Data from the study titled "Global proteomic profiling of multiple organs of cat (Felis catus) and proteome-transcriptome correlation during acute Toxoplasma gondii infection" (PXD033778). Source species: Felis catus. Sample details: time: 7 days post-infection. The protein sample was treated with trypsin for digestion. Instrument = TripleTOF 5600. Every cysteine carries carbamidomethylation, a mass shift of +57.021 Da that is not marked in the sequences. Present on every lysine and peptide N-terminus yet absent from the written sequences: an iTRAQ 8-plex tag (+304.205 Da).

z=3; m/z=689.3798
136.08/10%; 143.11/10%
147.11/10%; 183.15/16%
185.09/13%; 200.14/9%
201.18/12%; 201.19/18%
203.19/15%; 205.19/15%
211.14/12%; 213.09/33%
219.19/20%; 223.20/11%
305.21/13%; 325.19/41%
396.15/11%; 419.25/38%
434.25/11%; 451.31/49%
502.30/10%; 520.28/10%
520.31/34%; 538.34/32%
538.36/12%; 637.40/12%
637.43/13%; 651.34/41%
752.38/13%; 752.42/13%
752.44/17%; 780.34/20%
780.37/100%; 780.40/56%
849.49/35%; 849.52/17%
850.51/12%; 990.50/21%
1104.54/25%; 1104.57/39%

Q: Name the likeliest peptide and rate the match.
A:
#1 NTMEPLNIPDVSK - 0.99

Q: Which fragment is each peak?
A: internal PL-CO 183.15, internal PD-CO 185.09, internal PL 211.14, internal PD 213.09, internal PLN 325.19, b1 419.25, y1 451.31, b2-H2O 502.30, b2 520.31, y2 538.34, y3 637.43, b3 651.34, a4 752.38, y4 752.44, b4 780.40, y5 849.49, b7 1104.57

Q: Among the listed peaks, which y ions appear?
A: y1, y2, y3, y4 and y5.

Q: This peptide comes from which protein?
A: Phosphodiesterase (PDE5A, A0ABI7XKT9), residues 407 to 419.

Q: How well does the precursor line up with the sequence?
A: The theoretical m/z is 689.3852, which gives an error of -7.9 ppm.

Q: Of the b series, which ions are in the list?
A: b1, b2, b3, b4 and b7.